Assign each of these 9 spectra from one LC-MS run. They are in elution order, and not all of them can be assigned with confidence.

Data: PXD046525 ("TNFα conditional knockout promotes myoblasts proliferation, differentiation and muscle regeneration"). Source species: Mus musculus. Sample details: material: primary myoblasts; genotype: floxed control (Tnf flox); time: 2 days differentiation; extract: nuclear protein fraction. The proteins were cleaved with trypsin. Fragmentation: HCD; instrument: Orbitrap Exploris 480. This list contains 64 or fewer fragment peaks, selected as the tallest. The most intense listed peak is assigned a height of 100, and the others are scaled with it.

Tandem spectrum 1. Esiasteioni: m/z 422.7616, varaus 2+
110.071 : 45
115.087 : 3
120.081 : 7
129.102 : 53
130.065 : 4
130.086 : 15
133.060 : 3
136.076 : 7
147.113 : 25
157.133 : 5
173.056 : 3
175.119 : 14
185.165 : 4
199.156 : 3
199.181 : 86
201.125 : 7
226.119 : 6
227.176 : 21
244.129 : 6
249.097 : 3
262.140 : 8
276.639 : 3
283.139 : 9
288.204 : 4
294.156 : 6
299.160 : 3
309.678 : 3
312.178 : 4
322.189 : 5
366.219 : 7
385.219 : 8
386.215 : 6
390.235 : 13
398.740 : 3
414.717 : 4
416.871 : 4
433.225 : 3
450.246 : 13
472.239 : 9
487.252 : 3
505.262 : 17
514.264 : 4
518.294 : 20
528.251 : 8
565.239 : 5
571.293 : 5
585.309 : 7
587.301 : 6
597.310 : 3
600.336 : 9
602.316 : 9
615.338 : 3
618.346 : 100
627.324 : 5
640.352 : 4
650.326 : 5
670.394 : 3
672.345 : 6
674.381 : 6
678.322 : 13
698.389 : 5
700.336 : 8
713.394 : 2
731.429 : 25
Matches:
  LILDKDK | very likely
Mass error: +2.5 ppm | Share of listed intensity explained: 56% | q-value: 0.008 | Precursor neutral mass: 843.509 Da
Interpreted peaks:
110.071 : 45 <n/a>
115.087 : 3 <n/a>
120.081 : 7 <n/a>
129.102 : 53 <y1-H2O>
130.065 : 4 <n/a>
130.086 : 15 <y1-NH3>
133.060 : 3 <n/a>
136.076 : 7 <n/a>
147.113 : 25 <y1>
157.133 : 5 <n/a>
173.056 : 3 <n/a>
175.119 : 14 <n/a>
185.165 : 4 <n/a>
199.156 : 3 <n/a>
199.181 : 86 <a2>
201.125 : 7 <n/a>
226.119 : 6 <n/a>
227.176 : 21 <b2>
244.129 : 6 <y2-H2O>
249.097 : 3 <n/a>
262.140 : 8 <y2>
276.639 : 3 <n/a>
283.139 : 9 <n/a>
288.204 : 4 <n/a>
294.156 : 6 <n/a>
299.160 : 3 <n/a>
309.678 : 3 <y5^2>
312.178 : 4 <n/a>
322.189 : 5 <n/a>
366.219 : 7 <y6^2>
385.219 : 8 <n/a>
386.215 : 6 <n/a>
390.235 : 13 <y3>
398.740 : 3 <n/a>
414.717 : 4 <n/a>
416.871 : 4 <n/a>
433.225 : 3 <n/a>
450.246 : 13 <n/a>
472.239 : 9 <int(LDKD)>
487.252 : 3 <y4-H2O>
505.262 : 17 <y4>
514.264 : 4 <n/a>
518.294 : 20 <n/a>
528.251 : 8 <n/a>
565.239 : 5 <n/a>
571.293 : 5 <n/a>
585.309 : 7 <n/a>
587.301 : 6 <n/a>
597.310 : 3 <n/a>
600.336 : 9 <y5-H2O>
602.316 : 9 <n/a>
615.338 : 3 <n/a>
618.346 : 100 <y5>
627.324 : 5 <n/a>
640.352 : 4 <n/a>
650.326 : 5 <n/a>
670.394 : 3 <n/a>
672.345 : 6 <n/a>
674.381 : 6 <n/a>
678.322 : 13 <n/a>
698.389 : 5 <n/a>
700.336 : 8 <n/a>
713.394 : 2 <n/a>
731.429 : 25 <y6>

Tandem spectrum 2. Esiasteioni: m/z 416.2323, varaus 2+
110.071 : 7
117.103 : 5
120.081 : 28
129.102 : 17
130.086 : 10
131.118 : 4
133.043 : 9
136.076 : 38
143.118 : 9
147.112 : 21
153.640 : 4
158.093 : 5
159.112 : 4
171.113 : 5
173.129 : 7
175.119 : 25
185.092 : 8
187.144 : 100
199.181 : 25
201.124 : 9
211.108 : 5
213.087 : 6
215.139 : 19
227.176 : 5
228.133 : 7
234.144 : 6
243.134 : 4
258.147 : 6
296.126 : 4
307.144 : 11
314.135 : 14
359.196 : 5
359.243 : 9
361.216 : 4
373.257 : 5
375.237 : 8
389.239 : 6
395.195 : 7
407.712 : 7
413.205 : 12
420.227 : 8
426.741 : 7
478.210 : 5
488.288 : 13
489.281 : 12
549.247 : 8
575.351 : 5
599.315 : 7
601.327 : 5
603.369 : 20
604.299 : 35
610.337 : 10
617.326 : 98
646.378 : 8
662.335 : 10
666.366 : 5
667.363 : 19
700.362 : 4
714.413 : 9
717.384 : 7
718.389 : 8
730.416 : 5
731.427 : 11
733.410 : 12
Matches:
  TLEEAIR | likely
  TIEELAR | long shot
Different peptides fit this precursor.
Precursor neutral mass: 830.450 Da
Interpreted peaks, taking the likeliest candidate:
110.071 : 7 <n/a>
117.103 : 5 <n/a>
120.081 : 28 <n/a>
129.102 : 17 <n/a>
130.086 : 10 <n/a>
131.118 : 4 <n/a>
133.043 : 9 <n/a>
136.076 : 38 <n/a>
143.118 : 9 <n/a>
147.112 : 21 <n/a>
153.640 : 4 <n/a>
158.093 : 5 <y1-NH3>
159.112 : 4 <n/a>
171.113 : 5 <n/a>
173.129 : 7 <n/a>
175.119 : 25 <y1>
185.092 : 8 <n/a>
187.144 : 100 <a2>
199.181 : 25 <n/a>
201.124 : 9 <n/a>
211.108 : 5 <n/a>
213.087 : 6 <n/a>
215.139 : 19 <b2>
227.176 : 5 <n/a>
228.133 : 7 <n/a>
234.144 : 6 <n/a>
243.134 : 4 <n/a>
258.147 : 6 <n/a>
296.126 : 4 <n/a>
307.144 : 11 <n/a>
314.135 : 14 <n/a>
359.196 : 5 <n/a>
359.243 : 9 <y3>
361.216 : 4 <n/a>
373.257 : 5 <n/a>
375.237 : 8 <n/a>
389.239 : 6 <n/a>
395.195 : 7 <n/a>
407.712 : 7 <prec-NH3^2>
413.205 : 12 <n/a>
420.227 : 8 <n/a>
426.741 : 7 <n/a>
478.210 : 5 <n/a>
488.288 : 13 <y4>
489.281 : 12 <n/a>
549.247 : 8 <n/a>
575.351 : 5 <n/a>
599.315 : 7 <y5-H2O>
601.327 : 5 <n/a>
603.369 : 20 <n/a>
604.299 : 35 <n/a>
610.337 : 10 <n/a>
617.326 : 98 <y5>
646.378 : 8 <n/a>
662.335 : 10 <n/a>
666.366 : 5 <n/a>
667.363 : 19 <n/a>
700.362 : 4 <n/a>
714.413 : 9 <n/a>
717.384 : 7 <n/a>
718.389 : 8 <n/a>
730.416 : 5 <y6>
731.427 : 11 <n/a>
733.410 : 12 <n/a>

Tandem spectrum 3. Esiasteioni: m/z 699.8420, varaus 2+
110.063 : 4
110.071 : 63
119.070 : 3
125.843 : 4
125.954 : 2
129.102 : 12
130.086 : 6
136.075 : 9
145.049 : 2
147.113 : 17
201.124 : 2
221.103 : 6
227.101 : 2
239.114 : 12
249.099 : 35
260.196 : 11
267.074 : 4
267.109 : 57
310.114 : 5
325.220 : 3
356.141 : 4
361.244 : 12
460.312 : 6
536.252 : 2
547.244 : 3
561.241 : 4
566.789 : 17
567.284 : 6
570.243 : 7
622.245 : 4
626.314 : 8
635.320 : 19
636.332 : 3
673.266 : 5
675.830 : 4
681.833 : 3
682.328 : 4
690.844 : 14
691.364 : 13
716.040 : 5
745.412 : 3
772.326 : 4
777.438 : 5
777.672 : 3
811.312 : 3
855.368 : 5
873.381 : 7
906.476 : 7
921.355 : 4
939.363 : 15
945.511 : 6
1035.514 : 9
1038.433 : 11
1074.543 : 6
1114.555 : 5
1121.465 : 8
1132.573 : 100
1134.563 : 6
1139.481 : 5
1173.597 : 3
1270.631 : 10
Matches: unknown
Precursor neutral mass: 1397.669 Da

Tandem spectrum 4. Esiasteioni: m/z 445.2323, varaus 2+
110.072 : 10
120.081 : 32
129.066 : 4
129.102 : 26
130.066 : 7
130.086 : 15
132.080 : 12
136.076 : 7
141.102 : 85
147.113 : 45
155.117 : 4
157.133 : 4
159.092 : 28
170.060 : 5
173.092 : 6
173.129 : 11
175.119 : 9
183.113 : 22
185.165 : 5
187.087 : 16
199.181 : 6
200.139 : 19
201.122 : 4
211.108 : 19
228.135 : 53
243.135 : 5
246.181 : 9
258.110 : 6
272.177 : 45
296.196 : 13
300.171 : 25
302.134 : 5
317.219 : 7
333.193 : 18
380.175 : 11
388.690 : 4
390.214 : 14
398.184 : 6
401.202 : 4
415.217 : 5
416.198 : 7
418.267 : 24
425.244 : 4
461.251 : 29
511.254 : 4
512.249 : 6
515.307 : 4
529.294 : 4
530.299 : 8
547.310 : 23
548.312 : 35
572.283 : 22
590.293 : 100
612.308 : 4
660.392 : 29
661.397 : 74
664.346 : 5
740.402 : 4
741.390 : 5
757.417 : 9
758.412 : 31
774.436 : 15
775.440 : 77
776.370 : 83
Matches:
  LWEAGWK | very likely
Mass error: +0.7 ppm | Share of listed intensity explained: 38% | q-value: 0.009 | Precursor neutral mass: 888.450 Da
Interpreted peaks:
110.072 : 10 <n/a>
120.081 : 32 <n/a>
129.066 : 4 <n/a>
129.102 : 26 <y1-H2O>
130.066 : 7 <n/a>
130.086 : 15 <y1-NH3>
132.080 : 12 <n/a>
136.076 : 7 <n/a>
141.102 : 85 <n/a>
147.113 : 45 <y1>
155.117 : 4 <n/a>
157.133 : 4 <n/a>
159.092 : 28 <Imm-W>
170.060 : 5 <n/a>
173.092 : 6 <n/a>
173.129 : 11 <n/a>
175.119 : 9 <n/a>
183.113 : 22 <n/a>
185.165 : 5 <n/a>
187.087 : 16 <n/a>
199.181 : 6 <n/a>
200.139 : 19 <n/a>
201.122 : 4 <n/a>
211.108 : 19 <n/a>
228.135 : 53 <n/a>
243.135 : 5 <n/a>
246.181 : 9 <n/a>
258.110 : 6 <int(EAG)>
272.177 : 45 <a2>
296.196 : 13 <n/a>
300.171 : 25 <b2>
302.134 : 5 <n/a>
317.219 : 7 <n/a>
333.193 : 18 <y2>
380.175 : 11 <y6-NH3^2>
388.690 : 4 <y6^2>
390.214 : 14 <y3>
398.184 : 6 <n/a>
401.202 : 4 <n/a>
415.217 : 5 <n/a>
416.198 : 7 <n/a>
418.267 : 24 <n/a>
425.244 : 4 <n/a>
461.251 : 29 <y4>
511.254 : 4 <n/a>
512.249 : 6 <n/a>
515.307 : 4 <n/a>
529.294 : 4 <n/a>
530.299 : 8 <n/a>
547.310 : 23 <n/a>
548.312 : 35 <n/a>
572.283 : 22 <y5-H2O>
590.293 : 100 <y5>
612.308 : 4 <n/a>
660.392 : 29 <n/a>
661.397 : 74 <n/a>
664.346 : 5 <n/a>
740.402 : 4 <n/a>
741.390 : 5 <n/a>
757.417 : 9 <n/a>
758.412 : 31 <n/a>
774.436 : 15 <n/a>
775.440 : 77 <n/a>
776.370 : 83 <y6>

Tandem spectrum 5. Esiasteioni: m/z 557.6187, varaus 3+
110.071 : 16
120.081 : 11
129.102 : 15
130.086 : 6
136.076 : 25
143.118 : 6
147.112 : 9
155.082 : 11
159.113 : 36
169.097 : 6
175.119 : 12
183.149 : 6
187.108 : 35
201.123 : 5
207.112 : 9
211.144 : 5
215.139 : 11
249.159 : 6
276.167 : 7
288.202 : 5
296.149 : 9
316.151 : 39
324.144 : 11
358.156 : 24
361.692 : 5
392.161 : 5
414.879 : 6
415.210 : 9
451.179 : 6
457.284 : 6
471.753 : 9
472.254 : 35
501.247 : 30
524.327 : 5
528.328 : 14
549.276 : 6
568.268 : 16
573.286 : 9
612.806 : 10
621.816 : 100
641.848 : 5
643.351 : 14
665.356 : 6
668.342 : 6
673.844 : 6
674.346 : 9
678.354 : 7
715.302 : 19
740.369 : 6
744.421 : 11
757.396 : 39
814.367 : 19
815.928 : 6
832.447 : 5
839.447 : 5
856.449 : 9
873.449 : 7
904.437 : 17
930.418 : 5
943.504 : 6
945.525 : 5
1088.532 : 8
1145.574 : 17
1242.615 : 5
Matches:
  HWPFM(ox)VVNDAGRPK at M+1 | very likely
Share of listed intensity explained: 32% | Precursor neutral mass: 1669.834 Da (M+1 peak)
Interpreted peaks:
110.071 : 16 <Imm-H>
120.081 : 11 <Imm-F>
129.102 : 15 <y1-H2O>
130.086 : 6 <y1-NH3>
136.076 : 25 <n/a>
143.118 : 6 <n/a>
147.112 : 9 <y1>
155.082 : 11 <n/a>
159.113 : 36 <n/a>
169.097 : 6 <n/a>
175.119 : 12 <n/a>
183.149 : 6 <n/a>
187.108 : 35 <n/a>
201.123 : 5 <n/a>
207.112 : 9 <n/a>
211.144 : 5 <n/a>
215.139 : 11 <n/a>
249.159 : 6 <n/a>
276.167 : 7 <n/a>
288.202 : 5 <n/a>
296.149 : 9 <a2>
316.151 : 39 <n/a>
324.144 : 11 <b2>
358.156 : 24 <b5^2>
361.692 : 5 <n/a>
392.161 : 5 <int(PFM(ox))>
414.879 : 6 <n/a>
415.210 : 9 <n/a>
451.179 : 6 <n/a>
457.284 : 6 <y4>
471.753 : 9 <n/a>
472.254 : 35 <n/a>
501.247 : 30 <n/a>
524.327 : 5 <n/a>
528.328 : 14 <y5>
549.276 : 6 <n/a>
568.268 : 16 <b4>
573.286 : 9 <n/a>
612.806 : 10 <n/a>
621.816 : 100 <n/a>
641.848 : 5 <y12-CH4SO^2>
643.351 : 14 <y6>
665.356 : 6 <n/a>
668.342 : 6 <n/a>
673.844 : 6 <y12^2>
674.346 : 9 <y12^2 iso1>
678.354 : 7 <n/a>
715.302 : 19 <b5>
740.369 : 6 <y7-NH3>
744.421 : 11 <n/a>
757.396 : 39 <y7>
814.367 : 19 <b6>
815.928 : 6 <n/a>
832.447 : 5 <n/a>
839.447 : 5 <y8-NH3>
856.449 : 9 <y8>
873.449 : 7 <n/a>
904.437 : 17 <n/a>
930.418 : 5 <n/a>
943.504 : 6 <n/a>
945.525 : 5 <n/a>
1088.532 : 8 <n/a>
1145.574 : 17 <n/a>
1242.615 : 5 <n/a>

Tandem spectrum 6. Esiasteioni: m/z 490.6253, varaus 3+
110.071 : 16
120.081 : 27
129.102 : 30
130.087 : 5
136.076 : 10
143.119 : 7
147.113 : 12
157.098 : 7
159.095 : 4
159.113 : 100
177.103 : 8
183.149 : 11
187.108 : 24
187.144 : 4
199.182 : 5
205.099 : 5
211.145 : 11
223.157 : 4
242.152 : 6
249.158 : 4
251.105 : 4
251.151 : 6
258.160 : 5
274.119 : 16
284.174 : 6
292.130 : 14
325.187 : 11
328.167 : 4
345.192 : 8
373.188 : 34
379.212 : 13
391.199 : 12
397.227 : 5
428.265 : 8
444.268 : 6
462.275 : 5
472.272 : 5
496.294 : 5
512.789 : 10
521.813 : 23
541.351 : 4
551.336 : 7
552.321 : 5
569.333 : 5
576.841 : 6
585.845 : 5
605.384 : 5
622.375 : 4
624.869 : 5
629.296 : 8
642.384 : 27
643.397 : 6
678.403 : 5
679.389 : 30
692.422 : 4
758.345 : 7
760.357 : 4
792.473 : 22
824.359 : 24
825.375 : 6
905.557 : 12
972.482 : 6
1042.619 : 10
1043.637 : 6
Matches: unidentified
Precursor neutral mass: 1468.854 Da

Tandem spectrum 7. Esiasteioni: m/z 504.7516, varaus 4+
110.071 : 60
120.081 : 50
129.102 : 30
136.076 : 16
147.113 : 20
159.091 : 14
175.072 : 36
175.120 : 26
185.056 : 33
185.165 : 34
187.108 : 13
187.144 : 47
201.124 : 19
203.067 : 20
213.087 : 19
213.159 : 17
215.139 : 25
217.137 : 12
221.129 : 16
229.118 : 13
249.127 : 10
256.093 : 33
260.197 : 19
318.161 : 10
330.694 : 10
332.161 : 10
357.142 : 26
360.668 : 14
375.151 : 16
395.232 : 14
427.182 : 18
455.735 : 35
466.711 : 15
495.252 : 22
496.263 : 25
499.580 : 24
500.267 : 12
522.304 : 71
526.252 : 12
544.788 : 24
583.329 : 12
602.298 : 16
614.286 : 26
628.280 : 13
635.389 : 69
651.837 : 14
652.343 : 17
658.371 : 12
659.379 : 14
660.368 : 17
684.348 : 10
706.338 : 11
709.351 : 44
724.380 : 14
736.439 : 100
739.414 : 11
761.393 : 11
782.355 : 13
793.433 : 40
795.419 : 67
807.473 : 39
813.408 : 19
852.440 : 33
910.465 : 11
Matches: no reliable match
Precursor neutral mass: 2014.977 Da

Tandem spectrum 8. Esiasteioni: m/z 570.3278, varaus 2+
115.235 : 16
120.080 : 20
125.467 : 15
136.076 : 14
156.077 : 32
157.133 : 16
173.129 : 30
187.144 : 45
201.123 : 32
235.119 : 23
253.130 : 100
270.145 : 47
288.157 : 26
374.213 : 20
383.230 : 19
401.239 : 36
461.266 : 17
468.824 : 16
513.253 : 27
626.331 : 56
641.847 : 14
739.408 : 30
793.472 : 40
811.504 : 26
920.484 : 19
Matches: unassigned
Precursor neutral mass: 1138.641 Da

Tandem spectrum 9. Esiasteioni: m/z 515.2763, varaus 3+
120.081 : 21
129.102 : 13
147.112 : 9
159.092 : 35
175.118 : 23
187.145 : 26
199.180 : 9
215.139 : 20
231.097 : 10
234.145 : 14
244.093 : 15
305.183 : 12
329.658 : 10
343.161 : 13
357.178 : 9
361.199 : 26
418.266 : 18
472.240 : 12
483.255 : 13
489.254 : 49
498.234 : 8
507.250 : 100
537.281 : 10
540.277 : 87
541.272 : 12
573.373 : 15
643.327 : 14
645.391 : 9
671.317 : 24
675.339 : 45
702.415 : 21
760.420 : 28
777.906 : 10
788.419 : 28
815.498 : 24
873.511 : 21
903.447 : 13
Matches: no peptide assigned
Precursor neutral mass: 1542.807 Da